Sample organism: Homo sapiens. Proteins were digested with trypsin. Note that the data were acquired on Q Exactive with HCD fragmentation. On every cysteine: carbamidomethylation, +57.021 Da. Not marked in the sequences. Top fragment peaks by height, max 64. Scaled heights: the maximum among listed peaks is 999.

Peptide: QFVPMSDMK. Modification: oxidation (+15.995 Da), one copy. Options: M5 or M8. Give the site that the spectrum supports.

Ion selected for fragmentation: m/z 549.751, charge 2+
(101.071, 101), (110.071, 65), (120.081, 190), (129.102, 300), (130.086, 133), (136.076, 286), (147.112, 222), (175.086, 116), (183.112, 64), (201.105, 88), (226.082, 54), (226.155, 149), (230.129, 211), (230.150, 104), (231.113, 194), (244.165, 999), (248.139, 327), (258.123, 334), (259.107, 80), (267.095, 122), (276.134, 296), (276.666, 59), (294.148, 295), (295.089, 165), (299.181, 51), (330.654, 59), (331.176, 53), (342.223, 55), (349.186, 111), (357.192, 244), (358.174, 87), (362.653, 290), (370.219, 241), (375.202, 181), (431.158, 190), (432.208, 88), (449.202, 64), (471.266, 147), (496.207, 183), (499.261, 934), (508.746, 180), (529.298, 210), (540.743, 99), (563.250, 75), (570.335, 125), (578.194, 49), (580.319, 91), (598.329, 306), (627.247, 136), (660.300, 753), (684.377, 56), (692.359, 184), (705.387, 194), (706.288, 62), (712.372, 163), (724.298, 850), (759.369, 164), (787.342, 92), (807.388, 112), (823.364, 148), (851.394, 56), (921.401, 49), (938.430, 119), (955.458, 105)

Judged by y2 at 294.148 and y4 at 496.207, the fit is to M8 and not to M5. The peptide is QFVPMSDM(+15.99)K, with the modification on M8.

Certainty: 0.99
Annotated peaks: 147.112 y1 | 294.148 y2 | 496.207 y4 | 627.247 y5 | 724.298 y6 | 362.653 y6++ | 823.364 y7 | 276.134 b2 | 375.202 b3 | 129.102 y1-H2O | 130.086 y1-NH3 | 230.150 y2-CH4SO | 432.208 y4-CH4SO | 563.250 y5-CH4SO | 660.300 y6-CH4SO | 706.288 y6-H2O | 330.654 y6-CH4SO++ | 759.369 y7-CH4SO | 258.123 b2-H2O | 259.107 b2-NH3 | 357.192 b3-H2O | 358.174 b3-NH3 | 787.342 b7-H2O | 101.071 a1 | 248.139 a2 | 540.743 parent-H2O++ | 431.158 internal PMSD | 578.194 internal PMSDM(+15.99) | 120.081 F immonium